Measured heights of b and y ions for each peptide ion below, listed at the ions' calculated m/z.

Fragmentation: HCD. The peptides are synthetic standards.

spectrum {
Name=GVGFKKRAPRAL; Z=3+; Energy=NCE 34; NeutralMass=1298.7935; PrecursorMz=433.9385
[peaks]
(572.359 9999) [y10^2]
(543.848 674) [y9^2]
(527.330 449) [y5]
(470.314 1124) [y8^2]
(456.293 225) [y4]
(406.267 449) [y7^2]
(342.219 112) [y6^2]
(214.119 112) [b3]
(157.097 787) [b2]
}

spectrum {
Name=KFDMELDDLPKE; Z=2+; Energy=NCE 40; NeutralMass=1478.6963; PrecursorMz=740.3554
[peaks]
(994.419 1795) [b8]
(879.392 1026) [b7]
(764.365 769) [b6]
(716.346 257) [y6]
(651.281 1282) [b5]
(601.319 257) [y5]
(522.238 513) [b4]
(486.292 1026) [y4]
(391.198 1795) [b3]
(373.208 9999) [y3]
(276.155 6155) [y2]
}

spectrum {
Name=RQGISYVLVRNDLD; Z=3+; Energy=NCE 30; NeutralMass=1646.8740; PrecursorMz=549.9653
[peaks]
(943.521 600) [y8]
(917.520 500) [b8]
(844.452 3401) [y7]
(804.436 2300) [b7]
(757.926 2500) [b13^2]
(731.368 2199) [y6]
(705.368 4199) [b6]
(701.383 9999) [b12^2]
(643.870 100) [b11^2]
(632.300 900) [y5]
(586.849 500) [b10^2]
(542.305 1400) [b5]
(455.272 500) [b4]
(402.722 300) [b7^2]
(353.188 200) [b6^2]
(247.129 300) [y2]
(134.045 2199) [y1]
}

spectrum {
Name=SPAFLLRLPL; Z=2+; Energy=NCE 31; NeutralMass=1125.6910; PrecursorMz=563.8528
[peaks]
(942.614 7402) [y8]
(871.576 9999) [y7]
(785.467 2900) [b7]
(724.508 9501) [y6]
(611.424 7797) [y5]
(520.337 3100) [y9^2]
(516.282 1600) [b5]
(498.340 3200) [y4]
(403.198 2600) [b4]
(256.129 4799) [b3]
(229.155 5497) [y2]
(185.092 5297) [b2]
}

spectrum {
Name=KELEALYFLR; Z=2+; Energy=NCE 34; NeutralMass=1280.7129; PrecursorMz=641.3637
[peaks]
(1153.625 6886) [y9]
(1024.583 9999) [y8]
(994.524 270) [b8]
(911.499 5943) [y7]
(847.456 270) [b7]
(782.456 6619) [y6]
(711.419 3242) [y5]
(684.393 540) [b6]
(598.335 3242) [y4]
(571.309 540) [b5]
(500.271 540) [b4]
(435.271 1486) [y3]
(371.229 1621) [b3]
(288.203 675) [y2]
(258.145 2027) [b2]
(175.119 2971) [y1]
}

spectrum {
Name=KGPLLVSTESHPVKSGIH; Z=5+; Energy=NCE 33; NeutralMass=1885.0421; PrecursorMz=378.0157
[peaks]
(737.430 1999) [y7]
(639.826 400) [y12^2]
(596.309 500) [y11^2]
(545.786 600) [y10^2]
(541.309 800) [y5]
(509.345 1899) [b5]
(481.264 500) [y9^2]
(437.748 600) [y8^2]
(413.214 900) [y4]
(396.261 3000) [b4]
(369.219 900) [y7^2]
(326.182 400) [y3]
(283.176 200) [b3]
(269.161 500) [y2]
(186.124 400) [b2]
(156.077 9999) [y1]
}

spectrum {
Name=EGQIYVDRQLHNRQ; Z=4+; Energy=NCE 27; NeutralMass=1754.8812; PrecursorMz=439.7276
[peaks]
(721.387 200) [y11^2]
(664.845 1200) [y10^2]
(583.313 1500) [y9^2]
(554.279 400) [y4]
(542.953 100) [y13^3]
(537.278 200) [b13^3]
(533.779 1200) [y8^2]
(481.260 1700) [y11^3]
(476.265 500) [y7^2]
(443.565 9999) [y10^3]
(417.220 600) [y3]
(389.211 3200) [y9^3]
(356.188 400) [y8^3]
(317.846 300) [y7^3]
(277.643 300) [y4^2]
(147.076 200) [y1]
}

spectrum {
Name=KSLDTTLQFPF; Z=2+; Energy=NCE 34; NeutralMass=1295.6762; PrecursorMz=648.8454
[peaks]
(1034.552 1300) [b9]
(887.483 1100) [b8]
(759.425 500) [b7]
(646.341 400) [b6]
(545.293 100) [b5]
(444.245 300) [b4]
(410.207 1100) [y3]
(263.139 9999) [y2]
(166.086 200) [y1]
}

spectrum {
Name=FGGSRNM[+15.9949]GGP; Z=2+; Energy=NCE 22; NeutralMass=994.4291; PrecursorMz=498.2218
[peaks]
(880.373 8998) [b9]
(848.368 3401) [y9]
(823.352 3000) [b8]
(791.346 3000) [y8]
(766.330 2500) [b7]
(734.325 900) [y7]
(647.293 700) [y6]
(619.295 800) [b6]
(505.252 700) [b5]
(491.192 700) [y5]
(440.690 8100) [b9^2]
(424.688 3501) [y9^2]
(412.179 800) [b8^2]
(396.177 3999) [y8^2]
(383.669 500) [b7^2]
(377.149 400) [y4]
(367.666 100) [y7^2]
(349.151 400) [b4]
(262.119 800) [b3]
(230.114 2099) [y3]
(205.097 2800) [b2]
(173.092 4099) [y2]
(116.071 9999) [y1]
}

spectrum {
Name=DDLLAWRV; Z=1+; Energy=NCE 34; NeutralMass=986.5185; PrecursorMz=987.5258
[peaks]
(872.499 3899) [y7]
(870.447 1200) [b7]
(757.472 9999) [y6]
(714.346 400) [b6]
(644.388 300) [y5]
(531.304 500) [y4]
(528.266 1899) [b5]
(460.267 700) [y3]
(457.229 2300) [b4]
(344.145 3899) [b3]
(274.187 600) [y2]
(231.061 300) [b2]
(118.086 200) [y1]
}

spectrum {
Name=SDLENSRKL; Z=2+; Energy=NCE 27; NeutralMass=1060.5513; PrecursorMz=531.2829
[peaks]
(859.500 1600) [y7]
(802.369 700) [b7]
(746.416 5297) [y6]
(617.373 5497) [y5]
(503.330 1400) [y4]
(487.767 1500) [y8^2]
(465.736 1300) [b8^2]
(445.193 900) [b4]
(430.253 9999) [y7^2]
(373.711 1300) [y6^2]
(316.150 2099) [b3]
(260.197 700) [y2]
(203.066 1600) [b2]
(132.102 600) [y1]
}

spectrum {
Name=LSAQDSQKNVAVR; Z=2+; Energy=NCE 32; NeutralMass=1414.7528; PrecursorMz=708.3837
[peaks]
(1215.644 1100) [y11]
(1144.607 2300) [y10]
(1071.543 400) [b10]
(1016.548 7402) [y9]
(901.521 6699) [y8]
(814.489 2199) [y7]
(686.431 3000) [y6]
(651.842 9999) [y12^2]
(608.326 9301) [y11^2]
(572.807 3401) [y10^2]
(558.336 3798) [y5]
(515.246 1200) [b5]
(508.778 1500) [y9^2]
(451.264 1100) [y8^2]
(444.293 1200) [y4]
(400.219 1100) [b4]
(345.224 3798) [y3]
(274.187 1100) [y2]
(201.123 1800) [b2]
(175.119 3501) [y1]
}

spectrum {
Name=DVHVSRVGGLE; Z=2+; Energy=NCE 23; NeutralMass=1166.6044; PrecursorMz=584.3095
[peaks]
(1020.559 300) [b10]
(953.516 700) [y9]
(907.474 200) [b9]
(850.453 200) [b8]
(816.457 2900) [y8]
(793.432 300) [b7]
(717.389 3100) [y7]
(694.363 400) [b6]
(630.357 300) [y6]
(538.262 200) [b5]
(526.796 2500) [y10^2]
(510.783 2400) [b10^2]
(477.262 9999) [y9^2]
(474.256 300) [y5]
(454.241 400) [b9^2]
(451.230 1800) [b4]
(425.730 200) [b8^2]
(397.219 100) [b7^2]
(375.187 200) [y4]
(352.162 3300) [b3]
(261.145 200) [y2]
(215.103 300) [b2]
(148.060 700) [y1]
}

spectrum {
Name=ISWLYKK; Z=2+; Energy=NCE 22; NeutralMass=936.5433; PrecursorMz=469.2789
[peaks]
(824.466 9999) [y6]
(737.434 8798) [y5]
(663.350 400) [b5]
(551.355 2500) [y4]
(500.287 700) [b4]
(438.271 1899) [y3]
(412.737 3300) [y6^2]
(387.203 800) [b3]
(369.221 3000) [y5^2]
(275.208 500) [y2]
(201.123 4199) [b2]
(147.113 1200) [y1]
}